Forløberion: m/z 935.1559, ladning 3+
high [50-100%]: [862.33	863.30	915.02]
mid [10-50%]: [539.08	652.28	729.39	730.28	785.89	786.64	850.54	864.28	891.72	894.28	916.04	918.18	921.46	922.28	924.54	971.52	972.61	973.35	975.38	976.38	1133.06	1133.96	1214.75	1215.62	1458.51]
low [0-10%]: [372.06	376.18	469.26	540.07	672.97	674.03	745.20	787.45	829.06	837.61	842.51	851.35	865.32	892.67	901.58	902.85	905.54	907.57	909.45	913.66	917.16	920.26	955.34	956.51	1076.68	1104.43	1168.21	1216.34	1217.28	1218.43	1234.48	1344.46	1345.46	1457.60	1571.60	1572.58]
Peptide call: [+57.0215]-AQIVFEDLNQELLEELPILYNSR (outside chance)
Measured neutral mass: 2802.446 Da
Fragment ions: 376.18 [y3], 469.26 [b4], 539.08 [y4], 540.07 [y4 isotope], 652.28 [y5], 672.97 [b11²⁺], 729.39 [b12²⁺], 745.20 [b6], 785.89 [b13²⁺], 850.54 [b14²⁺], 862.33 [y7], 915.02 [b15²⁺], 955.34 [b8-H2O], 971.52 [b16²⁺], 973.35 [b8], 975.38 [y8], 1076.68 [b18²⁺], 1104.43 [y9], 1133.06 [b19²⁺], 1168.21 [y19²⁺], 1214.75 [b20²⁺], 1344.46 [b11], 1345.46 [b11 isotope], 1457.60 [b12]

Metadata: Proteolysis was carried out with trypsin. Peptides were fragmented with CID. MS2 resolution: low (0.5 m/z tolerance).